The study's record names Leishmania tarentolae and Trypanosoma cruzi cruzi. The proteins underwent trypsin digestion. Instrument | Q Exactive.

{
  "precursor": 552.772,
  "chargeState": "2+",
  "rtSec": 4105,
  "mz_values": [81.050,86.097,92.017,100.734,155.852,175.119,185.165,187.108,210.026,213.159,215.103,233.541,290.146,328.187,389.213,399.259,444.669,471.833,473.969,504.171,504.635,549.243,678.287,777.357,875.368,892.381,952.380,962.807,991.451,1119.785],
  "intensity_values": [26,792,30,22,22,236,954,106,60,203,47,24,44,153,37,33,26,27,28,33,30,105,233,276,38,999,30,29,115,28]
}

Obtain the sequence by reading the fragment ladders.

The precursor ion at m/z 552.772 carries charge 2+, so its neutral mass is 1103.529 Da.

From the C-terminus, the y series, with water plus one proton (19.018) as its origin:
y1 175.119: +156.101 = R
y2 290.146: +115.027 = D
y3 389.213: +99.067 = V
y4 549.243: +160.030 = C(+57.02)
y5 678.287: +129.044 = E
y6 777.357: +99.070 = V
y7 892.381: +115.024 = D
y8 991.451: +99.070 = V
MH+ exceeds the last y ion by 113.09, corresponding to L/I

The b ions, taken from the N-terminus, build up from a proton (1.007):
b2 213.159: +212.152 = a mass that would fit L/I + V
b3 328.187: +115.028 = D

The peptide LVDVEC(cam)VDR is the match, with a theoretical mass of 1103.528 Da. The ladders do not distinguish L from I.

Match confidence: confident, 99%
What each peak is: 86.097: imm L/I; 175.119: y1; 185.165: a2; 187.108: int VD-28; 213.159: b2; 215.103: int VD; 290.146: y2; 328.187: b3; 389.213: y3; 549.243: y4; 678.287: y5; 777.357: y6; 892.381: y7; 991.451: y8